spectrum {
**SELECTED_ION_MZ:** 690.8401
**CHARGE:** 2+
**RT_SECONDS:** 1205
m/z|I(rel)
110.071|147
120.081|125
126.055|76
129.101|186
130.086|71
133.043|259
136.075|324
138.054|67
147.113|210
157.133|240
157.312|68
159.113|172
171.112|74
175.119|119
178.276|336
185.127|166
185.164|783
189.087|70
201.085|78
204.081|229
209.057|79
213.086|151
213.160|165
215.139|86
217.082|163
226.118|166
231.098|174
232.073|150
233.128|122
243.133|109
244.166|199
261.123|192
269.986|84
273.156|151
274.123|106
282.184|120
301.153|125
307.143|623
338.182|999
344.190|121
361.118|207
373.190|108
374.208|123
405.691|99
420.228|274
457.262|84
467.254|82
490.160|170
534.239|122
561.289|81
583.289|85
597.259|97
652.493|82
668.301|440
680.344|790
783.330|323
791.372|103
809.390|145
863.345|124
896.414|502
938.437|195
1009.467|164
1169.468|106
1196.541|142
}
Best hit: LASGGVLDASGDYR
Certainty: near certain
Close rivals: none
Modifications: none
Molecular formula: C58H93N17O22
Precursor error: -1.8 ppm
Share of listed intensity explained: 30%
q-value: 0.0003
Organism: Homo sapiens
Cleavage: one end was not made by the enzyme
Fragment annotation: 338.182 -> y2, 896.414 -> y8, 668.301 -> y6, 136.075 -> imm(Y), 783.330 -> y7, 157.133 -> a2, 244.166 -> a3, 185.127 -> b2, 1196.541 -> y12, 301.153 -> SGGV internal, 175.119 -> y1, 597.259 -> y5, 467.254 -> b6-H2O

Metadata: In terms of species, the sample is from Homo sapiens. Conditioned media from leader and follower cultures; label-free LC-MS/MS proteomics on Orbitrap Fusion Lumos, searched against human UniProtKB/Swiss-Prot. The sample: material: conditioned medium; strain: leader subpopulation. The digest was prepared with trypsin. Fragmentation was carried out by HCD, with Thermo Orbitrap Fusion Lumos Tribrid as the instrument.